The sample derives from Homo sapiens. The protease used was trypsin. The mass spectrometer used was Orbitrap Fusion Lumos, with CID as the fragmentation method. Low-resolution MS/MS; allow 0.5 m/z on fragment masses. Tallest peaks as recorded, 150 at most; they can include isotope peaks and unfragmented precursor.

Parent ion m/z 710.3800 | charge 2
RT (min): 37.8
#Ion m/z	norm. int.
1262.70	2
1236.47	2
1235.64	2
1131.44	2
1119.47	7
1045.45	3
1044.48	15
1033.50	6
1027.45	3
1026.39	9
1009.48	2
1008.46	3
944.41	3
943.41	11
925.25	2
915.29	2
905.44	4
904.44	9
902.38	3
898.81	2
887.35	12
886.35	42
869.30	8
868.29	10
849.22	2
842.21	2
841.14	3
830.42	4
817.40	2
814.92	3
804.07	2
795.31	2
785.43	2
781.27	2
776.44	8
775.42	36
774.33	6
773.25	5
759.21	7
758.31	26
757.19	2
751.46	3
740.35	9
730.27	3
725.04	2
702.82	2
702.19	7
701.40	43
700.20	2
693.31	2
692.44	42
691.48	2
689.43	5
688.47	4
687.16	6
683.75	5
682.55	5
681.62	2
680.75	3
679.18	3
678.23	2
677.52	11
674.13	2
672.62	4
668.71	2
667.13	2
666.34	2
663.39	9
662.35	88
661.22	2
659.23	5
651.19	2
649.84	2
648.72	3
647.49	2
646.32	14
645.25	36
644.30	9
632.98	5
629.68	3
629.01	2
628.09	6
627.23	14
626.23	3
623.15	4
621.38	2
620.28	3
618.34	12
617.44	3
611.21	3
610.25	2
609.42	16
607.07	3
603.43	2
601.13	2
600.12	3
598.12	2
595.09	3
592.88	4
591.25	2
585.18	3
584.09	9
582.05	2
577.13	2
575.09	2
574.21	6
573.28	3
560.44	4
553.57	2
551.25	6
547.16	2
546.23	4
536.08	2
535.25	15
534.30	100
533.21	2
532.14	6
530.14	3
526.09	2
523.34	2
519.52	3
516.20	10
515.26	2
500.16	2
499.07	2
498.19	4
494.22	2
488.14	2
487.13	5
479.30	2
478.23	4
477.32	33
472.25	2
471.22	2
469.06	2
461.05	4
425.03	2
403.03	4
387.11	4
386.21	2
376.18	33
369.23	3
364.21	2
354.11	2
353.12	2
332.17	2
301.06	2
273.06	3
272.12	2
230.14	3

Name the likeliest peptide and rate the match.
{"IASDEEIQGTK[+229.1629]": 0.99}

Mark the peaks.
ion	m/z
b3	272.12
b4-H2O	369.23
y1	376.18
b4	387.11
y2	477.32
y2+i	478.23
b5-H2O	498.19
b5	516.20
y3	534.30
y3+i	535.25
y9-H2O^2	609.42
y9^2	618.34
b6-H2O	627.23
b6-H2O+i	628.09
y4-H2O	644.30
b6	645.25
b6+i	646.32
y4	662.35
y4+i	663.39
precursor-H2O^2	701.40
b7-H2O	740.35
b7	758.31
b7+i	759.21
y5	775.42
y5+i	776.44
b8-H2O	868.29
b8	886.35
b8+i	887.35
y6	904.44
y6+i	905.44
b9	943.41
b9+i	944.41
b10-H2O	1026.39
y7	1033.50
b10	1044.48
b10+i	1045.45
y9	1235.64
y9+i	1236.47

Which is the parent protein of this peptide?
Palladin (PALLD, Q8WX93), residues 891 to 901.